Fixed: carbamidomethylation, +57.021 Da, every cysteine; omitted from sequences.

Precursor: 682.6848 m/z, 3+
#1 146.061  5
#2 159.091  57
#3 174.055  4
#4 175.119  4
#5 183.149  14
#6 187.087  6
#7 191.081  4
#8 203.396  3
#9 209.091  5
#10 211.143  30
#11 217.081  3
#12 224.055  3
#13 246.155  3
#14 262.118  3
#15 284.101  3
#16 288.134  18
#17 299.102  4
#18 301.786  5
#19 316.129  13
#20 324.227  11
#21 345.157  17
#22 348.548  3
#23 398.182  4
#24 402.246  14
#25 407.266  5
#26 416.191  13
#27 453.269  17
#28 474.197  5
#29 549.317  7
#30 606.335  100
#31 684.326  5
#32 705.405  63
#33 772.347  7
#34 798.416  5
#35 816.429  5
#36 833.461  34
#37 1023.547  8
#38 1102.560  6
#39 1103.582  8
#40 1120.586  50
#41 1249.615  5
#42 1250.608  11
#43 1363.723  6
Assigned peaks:
  159.091 W immonium
  175.119 y1
  183.149 PL-CO internal
  211.143 PL internal
  246.155 y2
  262.118 GFG internal
  288.134 PW(+3.99) internal
  316.129 WE internal
  324.227 PLI internal
  345.157 b3
  402.246 y4
  416.191 PW(+3.99)Q internal
  453.269 EPLI internal
  474.197 b4
  549.317 y5
  606.335 y6
  684.326 b6
  705.405 y7
  816.429 y8-NH3
  833.461 y8
  1023.547 y9
  1103.582 y10-NH3
  1120.586 y10
  1249.615 y11
Best match: SAWEPLIEPW(+3.99)QVGFGVAR, very likely
Modified residues: oxidation to kynurenine on W10
Elemental formula: C96H140N24O26
Calculated mass: 2045.0371 Da
Mass error: -2.2 ppm
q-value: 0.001

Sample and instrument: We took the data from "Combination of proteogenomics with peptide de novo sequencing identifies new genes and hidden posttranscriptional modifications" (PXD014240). Species: Sordaria macrospora. Proteolysis: trypsin.